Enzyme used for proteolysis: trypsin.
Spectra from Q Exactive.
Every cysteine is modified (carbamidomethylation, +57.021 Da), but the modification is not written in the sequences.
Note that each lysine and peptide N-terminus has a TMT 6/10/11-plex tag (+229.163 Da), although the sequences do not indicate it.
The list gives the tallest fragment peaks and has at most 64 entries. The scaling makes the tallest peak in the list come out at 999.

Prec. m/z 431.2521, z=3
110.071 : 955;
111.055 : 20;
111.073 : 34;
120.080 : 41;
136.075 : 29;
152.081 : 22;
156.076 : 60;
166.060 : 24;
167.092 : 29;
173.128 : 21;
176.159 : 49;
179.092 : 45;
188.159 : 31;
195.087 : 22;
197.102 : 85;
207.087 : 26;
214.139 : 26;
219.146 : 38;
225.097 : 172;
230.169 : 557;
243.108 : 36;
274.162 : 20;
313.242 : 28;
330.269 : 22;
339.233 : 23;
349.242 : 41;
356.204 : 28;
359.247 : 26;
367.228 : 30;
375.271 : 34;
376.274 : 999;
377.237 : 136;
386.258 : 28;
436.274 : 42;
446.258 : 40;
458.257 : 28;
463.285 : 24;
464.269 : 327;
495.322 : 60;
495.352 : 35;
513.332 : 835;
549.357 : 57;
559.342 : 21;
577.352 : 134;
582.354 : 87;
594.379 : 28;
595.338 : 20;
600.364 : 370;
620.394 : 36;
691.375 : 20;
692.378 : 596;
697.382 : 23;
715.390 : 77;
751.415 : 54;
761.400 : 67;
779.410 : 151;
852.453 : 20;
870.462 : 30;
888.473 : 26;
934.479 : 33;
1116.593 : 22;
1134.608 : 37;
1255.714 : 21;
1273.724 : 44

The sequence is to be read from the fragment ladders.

Taking the precursor at m/z 431.2521 with its charge of 3+, we get a neutral mass of 1290.734 Da.

The y series goes from the C-terminus, and its starting value is water plus a proton (19.018):
y1 376.274: +357.256 = K(+229.16)
y2 513.332: +137.058 = H
y3 600.364: +87.032 = S
y4 715.390: +115.026 = D
From: last y ion; to: whole peptide (MH+); difference: 576.35 = an unread stretch

b series read N-terminus first; origin at a proton (1.007):
b1 377.237: +376.230 = F with the terminal +229.16
b2 464.269: +87.032 = S
b3 577.352: +113.083 = L/I
b4 692.378: +115.026 = D
b5 779.410: +87.032 = S
Between the last b ion and the whole peptide (MH+ - H2O): 494.32 = tentatively H + K(+229.16), order unknown

Record: peptide FSLDSHK, matched; mass 1290.734 Da, calculated. Telling L from I takes more than these masses.

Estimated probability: 99%
What each peak is: 110.071 (immonium H); 111.073 (immonium H 13C); 120.080 (immonium F); 197.102 (int SH-CO); 207.087 (int SH-H2O); 225.097 (int SH); 230.169 (tag ion); 349.242 (a1); 359.247 (y1-NH3); 376.274 (y1); 377.237 (b1); 436.274 (a2); 446.258 (b2-H2O); 458.257 (y6++); 464.269 (b2); 495.322 (y2-H2O); 513.332 (y2); 549.357 (a3); 559.342 (b3-H2O); 577.352 (b3); 582.354 (y3-H2O); 600.364 (y3); 692.378 (b4); 697.382 (y4-H2O); 715.390 (y4); 751.415 (a5); 761.400 (b5-H2O); 779.410 (b5)